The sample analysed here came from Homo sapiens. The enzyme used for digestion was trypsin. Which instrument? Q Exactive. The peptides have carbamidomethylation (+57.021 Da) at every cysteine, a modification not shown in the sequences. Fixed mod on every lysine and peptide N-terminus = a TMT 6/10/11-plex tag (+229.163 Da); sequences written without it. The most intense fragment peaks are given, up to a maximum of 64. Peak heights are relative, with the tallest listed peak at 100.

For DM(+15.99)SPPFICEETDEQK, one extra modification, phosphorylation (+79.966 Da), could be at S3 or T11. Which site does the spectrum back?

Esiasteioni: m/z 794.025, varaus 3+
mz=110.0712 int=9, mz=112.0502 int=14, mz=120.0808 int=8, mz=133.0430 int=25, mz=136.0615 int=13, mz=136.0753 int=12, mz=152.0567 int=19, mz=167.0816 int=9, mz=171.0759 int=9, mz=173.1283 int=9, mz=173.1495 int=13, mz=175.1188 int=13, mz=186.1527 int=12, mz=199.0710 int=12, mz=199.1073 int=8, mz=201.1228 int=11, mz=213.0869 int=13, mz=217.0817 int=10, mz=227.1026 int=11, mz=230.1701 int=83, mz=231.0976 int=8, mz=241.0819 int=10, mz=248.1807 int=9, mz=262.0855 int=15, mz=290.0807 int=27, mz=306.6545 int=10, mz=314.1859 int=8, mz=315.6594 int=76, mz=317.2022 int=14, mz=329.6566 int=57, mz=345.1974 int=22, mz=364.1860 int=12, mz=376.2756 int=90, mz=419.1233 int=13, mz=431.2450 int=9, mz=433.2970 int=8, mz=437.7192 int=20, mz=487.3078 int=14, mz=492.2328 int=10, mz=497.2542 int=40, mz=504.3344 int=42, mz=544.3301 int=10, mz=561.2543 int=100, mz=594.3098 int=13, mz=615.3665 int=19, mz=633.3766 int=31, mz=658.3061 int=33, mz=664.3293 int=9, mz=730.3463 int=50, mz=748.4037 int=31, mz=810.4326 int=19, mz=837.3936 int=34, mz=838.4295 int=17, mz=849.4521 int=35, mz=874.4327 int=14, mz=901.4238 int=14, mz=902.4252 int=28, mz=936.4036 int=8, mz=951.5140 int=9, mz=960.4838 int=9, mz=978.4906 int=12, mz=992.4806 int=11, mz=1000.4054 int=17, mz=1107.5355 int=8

The position is S3, as in DM(+15.99)S(+79.97)PPFICEETDEQK. The site that agrees with y5 at 849.4521, y6 at 978.4906 and b6 at 1000.4054 is S3 and not T11.

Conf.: 0.99
Peak assignments: 120.0808 -> imm(F), 133.0430 -> imm(C(cam)), 230.1701 -> intact tag, 317.2022 -> a1, 345.1974 -> b1, 376.2756 -> y1, 419.1233 -> int(CEE), 487.3078 -> y2-NH3, 492.2328 -> b2, 504.3344 -> y2, 561.2543 -> b3-H3PO4, 615.3665 -> y3-H2O, 633.3766 -> y3, 658.3061 -> b4-H3PO4, 748.4037 -> y4, 849.4521 -> y5, 902.4252 -> b6-H3PO4, 936.4036 -> y13-NH3^2+, 960.4838 -> y6-H2O, 978.4906 -> y6, 1000.4054 -> b6, 1107.5355 -> y7